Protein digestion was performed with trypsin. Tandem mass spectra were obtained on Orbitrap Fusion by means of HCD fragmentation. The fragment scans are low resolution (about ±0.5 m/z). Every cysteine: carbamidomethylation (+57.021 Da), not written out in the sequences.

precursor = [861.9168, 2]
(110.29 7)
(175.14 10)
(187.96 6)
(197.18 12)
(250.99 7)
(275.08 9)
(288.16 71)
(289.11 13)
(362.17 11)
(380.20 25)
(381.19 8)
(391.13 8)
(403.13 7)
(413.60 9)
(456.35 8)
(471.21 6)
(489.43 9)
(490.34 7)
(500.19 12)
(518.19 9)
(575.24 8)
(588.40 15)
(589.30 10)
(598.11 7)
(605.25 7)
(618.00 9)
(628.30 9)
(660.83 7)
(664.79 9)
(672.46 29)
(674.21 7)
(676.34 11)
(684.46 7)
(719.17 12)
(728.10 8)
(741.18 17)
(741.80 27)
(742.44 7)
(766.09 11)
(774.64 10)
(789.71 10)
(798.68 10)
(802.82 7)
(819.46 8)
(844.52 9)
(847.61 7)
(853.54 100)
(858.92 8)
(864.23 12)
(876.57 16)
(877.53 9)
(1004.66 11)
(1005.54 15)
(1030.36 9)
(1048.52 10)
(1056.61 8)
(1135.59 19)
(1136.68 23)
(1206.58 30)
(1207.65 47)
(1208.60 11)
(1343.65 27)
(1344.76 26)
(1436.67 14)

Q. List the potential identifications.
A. ELHHAMQSLASDDLR
Posterior probability: 99%

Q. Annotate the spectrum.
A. 288.16 [y2], 1206.58 [y11], 672.46 [y12 2+], 1343.65 [y12], 1344.76 [y12 isotope], 380.20 [b3], 1135.59 [y10], 741.18 [y13 2+], 876.57 [y8], 588.40 [b5], 500.19 [y4-H2O or b4-NH3], 676.34 [y6], 1004.66 [y9], 362.17 [b3-H2O], 175.14 [y1], 877.53 [y8 isotope], 518.19 [y4], 819.46 [a7], 381.19 [b3 isotope], 403.13 [y3], 660.83 [b12 2+], 605.25 [y5]

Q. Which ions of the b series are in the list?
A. b3, b5 and b12.

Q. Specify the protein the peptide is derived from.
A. DUF465 domain-containing protein (BK022_16775, A0A1S1P3E3), residues 20 to 34.